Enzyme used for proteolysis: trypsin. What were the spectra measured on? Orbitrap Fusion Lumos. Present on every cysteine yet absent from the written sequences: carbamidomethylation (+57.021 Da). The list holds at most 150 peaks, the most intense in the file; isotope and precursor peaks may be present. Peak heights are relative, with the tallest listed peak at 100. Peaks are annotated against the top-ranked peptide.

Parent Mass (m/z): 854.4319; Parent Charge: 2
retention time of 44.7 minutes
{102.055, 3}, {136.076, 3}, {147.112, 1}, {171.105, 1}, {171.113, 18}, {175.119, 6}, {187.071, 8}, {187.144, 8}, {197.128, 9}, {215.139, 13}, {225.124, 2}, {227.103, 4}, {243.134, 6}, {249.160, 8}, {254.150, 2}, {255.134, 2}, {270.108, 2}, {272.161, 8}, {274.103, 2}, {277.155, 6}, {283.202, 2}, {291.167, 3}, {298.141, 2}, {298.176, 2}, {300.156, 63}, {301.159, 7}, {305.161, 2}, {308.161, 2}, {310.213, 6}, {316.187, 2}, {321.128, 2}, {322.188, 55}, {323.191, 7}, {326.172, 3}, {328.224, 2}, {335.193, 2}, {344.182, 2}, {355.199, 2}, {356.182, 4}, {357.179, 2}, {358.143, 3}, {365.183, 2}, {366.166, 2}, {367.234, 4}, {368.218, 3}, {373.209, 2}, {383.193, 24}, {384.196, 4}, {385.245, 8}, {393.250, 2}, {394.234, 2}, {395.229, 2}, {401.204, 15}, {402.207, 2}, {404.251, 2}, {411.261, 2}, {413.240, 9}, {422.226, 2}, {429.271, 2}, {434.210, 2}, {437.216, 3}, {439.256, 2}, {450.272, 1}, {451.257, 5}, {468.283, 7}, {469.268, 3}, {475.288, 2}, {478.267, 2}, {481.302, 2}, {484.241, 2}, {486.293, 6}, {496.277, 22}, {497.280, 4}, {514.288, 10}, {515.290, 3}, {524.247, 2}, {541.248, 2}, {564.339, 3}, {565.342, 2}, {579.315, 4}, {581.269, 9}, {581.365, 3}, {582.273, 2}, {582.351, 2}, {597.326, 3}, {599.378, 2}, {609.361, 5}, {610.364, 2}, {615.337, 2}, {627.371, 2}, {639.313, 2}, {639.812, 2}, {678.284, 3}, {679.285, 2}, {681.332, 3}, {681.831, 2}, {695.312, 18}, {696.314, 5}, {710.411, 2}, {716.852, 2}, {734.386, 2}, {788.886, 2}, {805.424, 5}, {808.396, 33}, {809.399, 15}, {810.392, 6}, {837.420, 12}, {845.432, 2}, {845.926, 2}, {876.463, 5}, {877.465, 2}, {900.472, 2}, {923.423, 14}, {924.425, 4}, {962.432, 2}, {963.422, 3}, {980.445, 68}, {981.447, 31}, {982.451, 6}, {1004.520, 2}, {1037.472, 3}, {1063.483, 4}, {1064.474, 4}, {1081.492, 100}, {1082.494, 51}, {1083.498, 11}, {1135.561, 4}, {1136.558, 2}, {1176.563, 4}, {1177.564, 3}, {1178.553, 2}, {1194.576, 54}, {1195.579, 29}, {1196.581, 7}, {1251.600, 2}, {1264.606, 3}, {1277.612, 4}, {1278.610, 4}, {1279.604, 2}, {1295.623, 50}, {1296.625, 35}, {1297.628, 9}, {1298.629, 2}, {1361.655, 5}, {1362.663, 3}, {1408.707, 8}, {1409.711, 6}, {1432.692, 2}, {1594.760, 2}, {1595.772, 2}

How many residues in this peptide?
Residues: 16.

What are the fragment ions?
immonium E at 102.055, b2+ at 171.113, y1+ at 175.119, internal-GE at 187.071, internal-LT-CO at 187.144, internal-LT-H2O at 197.128, internal-LT at 215.139, internal-EL-H2O at 225.124, internal-EL at 243.134, a3+ at 272.161, internal-TGD at 274.103, internal-TLT-H2O at 298.176, b3+ at 300.156, b3+ iso1 at 301.159, y2-NH3+ at 305.161, internal-LTL-H2O at 310.213, internal-TLT at 316.187, y2+ at 322.188, y2+ iso1 at 323.191, internal-ELT-H2O at 326.172, internal-LTL at 328.224, internal-ELT at 344.182, internal-TLTG at 373.209, a4+ at 385.245, b4-H2O+ at 395.229, internal-GELT at 401.204, internal-GELT iso1 at 402.207, b4+ at 413.240, internal-LTLT at 429.271, y3+ at 437.216, a5+ at 486.293, b5-H2O+ at 496.277, b5-H2O+ iso1 at 497.280, b5+ at 514.288, b5+ iso1 at 515.290, y4+ at 524.247, y10++ at 541.248, y5+ at 581.269, y5+ iso1 at 582.273, a6+ at 599.378, b6-H2O+ at 609.361, b6-H2O+ iso1 at 610.364, b6+ at 627.371, y12-H2O++ at 639.313, y12-H2O++ iso1 at 639.812, y6-NH3+ at 678.284, y6-NH3+ iso1 at 679.285, y6+ at 695.312, y6+ iso1 at 696.314, b7-H2O+ at 710.411, y15-H2O++ at 788.886, y7+ at 808.396, y7+ iso1 at 809.399, precursor-H2O++ at 845.432, precursor-H2O++ iso1 at 845.926, b9+ at 900.472, y8+ at 923.423, y8+ iso1 at 924.425, y9-H2O+ at 962.432, y9-NH3+ at 963.422, y9+ at 980.445, y9+ iso1 at 981.447, y9+ iso2 at 982.451, y10-H2O+ at 1063.483, y10-NH3+ at 1064.474, y10+ at 1081.492, y10+ iso1 at 1082.494, y10+ iso2 at 1083.498, y11-H2O+ at 1176.563, y11-H2O+ iso1 at 1177.564, y11+ at 1194.576, y11+ iso1 at 1195.579, y11+ iso2 at 1196.581, y12-H2O+ at 1277.612, y12-H2O+ iso1 at 1278.610, y12-H2O+ iso2 at 1279.604, y12+ at 1295.623, y12+ iso1 at 1296.625, y12+ iso2 at 1297.628, y12+ iso3 at 1298.629, y13+ at 1408.707, y13+ iso1 at 1409.711, y15+ at 1594.760, y15+ iso1 at 1595.772

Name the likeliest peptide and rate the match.
IGELTLTGDINGSDFR
Chance of being right: 99%
Probable second peptide in the scan: YIAPEMQAAMQAIGSK/2 at m/z 854.92, with y1+ at 147.112, b2+ at 277.155, y3+ at 291.167, y4+ at 404.251, y5+ at 475.288, y7+ at 734.386, y8+ at 805.424, y9+ at 876.463, y10+ at 1004.520, y11+ at 1135.561, y12+ at 1264.606, y13+ at 1361.655, y14+ at 1432.692